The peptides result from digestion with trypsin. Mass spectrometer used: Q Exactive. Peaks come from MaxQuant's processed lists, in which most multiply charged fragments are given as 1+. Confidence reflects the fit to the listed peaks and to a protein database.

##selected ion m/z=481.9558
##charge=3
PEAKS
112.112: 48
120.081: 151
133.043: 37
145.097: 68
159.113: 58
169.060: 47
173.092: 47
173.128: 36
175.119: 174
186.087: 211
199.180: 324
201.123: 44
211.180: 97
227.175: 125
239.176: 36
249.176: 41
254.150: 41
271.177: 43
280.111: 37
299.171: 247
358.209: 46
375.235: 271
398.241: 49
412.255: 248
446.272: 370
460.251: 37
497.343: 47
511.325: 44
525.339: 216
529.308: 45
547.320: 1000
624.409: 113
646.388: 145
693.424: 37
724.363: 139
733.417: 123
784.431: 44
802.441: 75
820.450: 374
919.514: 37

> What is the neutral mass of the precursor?
Mass (neutral) 1442.846 Da, computed as (m/z − 1.00728) × 3.

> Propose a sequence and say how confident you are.
LIGQIVSSVTASLR, very high

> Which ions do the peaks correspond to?
int. TA-CO at 145.10 | int. TA at 173.09 | int. VT-CO at 173.13 | y1 at 175.12 | int. GQ at 186.09 | a2 at 199.18 | int. VT at 201.12 | b2 at 227.18 | y2-NH3 at 271.18 | int. IGQ at 299.17 | y3-NH3 at 358.21 | y3 at 375.24 | int. GQIV at 398.24 | b4 at 412.26 | y4 at 446.27 | a5 at 497.34 | b5 at 525.34 | y5-H2O at 529.31 | y5 at 547.32 | b6 at 624.41 | y6 at 646.39 | b7-H2O at 693.42 | y7 at 733.42 | y8-H2O at 802.44 | y8 at 820.45 | y9 at 919.51